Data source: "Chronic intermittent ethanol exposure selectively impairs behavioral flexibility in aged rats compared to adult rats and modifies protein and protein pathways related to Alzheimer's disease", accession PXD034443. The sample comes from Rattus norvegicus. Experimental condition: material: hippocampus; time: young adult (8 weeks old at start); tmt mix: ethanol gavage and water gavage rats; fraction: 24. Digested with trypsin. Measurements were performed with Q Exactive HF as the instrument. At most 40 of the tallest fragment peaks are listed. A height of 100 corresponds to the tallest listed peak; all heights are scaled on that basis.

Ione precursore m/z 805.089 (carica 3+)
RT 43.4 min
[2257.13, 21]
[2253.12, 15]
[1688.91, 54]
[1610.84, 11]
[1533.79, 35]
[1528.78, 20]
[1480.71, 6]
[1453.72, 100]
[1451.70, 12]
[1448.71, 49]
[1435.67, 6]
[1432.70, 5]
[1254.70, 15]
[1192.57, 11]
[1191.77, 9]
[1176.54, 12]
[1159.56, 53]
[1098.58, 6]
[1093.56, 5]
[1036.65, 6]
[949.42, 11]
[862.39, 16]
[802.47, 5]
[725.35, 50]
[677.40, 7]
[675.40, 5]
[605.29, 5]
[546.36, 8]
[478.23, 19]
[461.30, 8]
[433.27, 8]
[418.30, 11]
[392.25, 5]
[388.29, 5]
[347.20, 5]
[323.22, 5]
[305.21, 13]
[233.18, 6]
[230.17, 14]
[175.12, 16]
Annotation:
ion	m/z
y(1)	175.12
y(4)	478.23
y(8)	862.39
y(9)	949.42
y(11)	1159.56
y(13)	1688.91
b(1)	392.25
b(4)	725.35
b(6)	1254.70
intact tag	305.21
Proposed peptide: [TMTpro]-SMSDPK[TMTpro]PLSPTADESSR
ID confidence: probable, 90%
Modifications: a TMTpro tag on the N-terminus and a TMTpro tag on K6 | Formula: C89[13C]14H171N23[15N]4O36S | Matched intensity: 37% | Bonds covered: 7 of 16 | Protein: Protein piccolo (Pclo, Q9JKS6) | Location: 3624-3640 | Species: Rattus norvegicus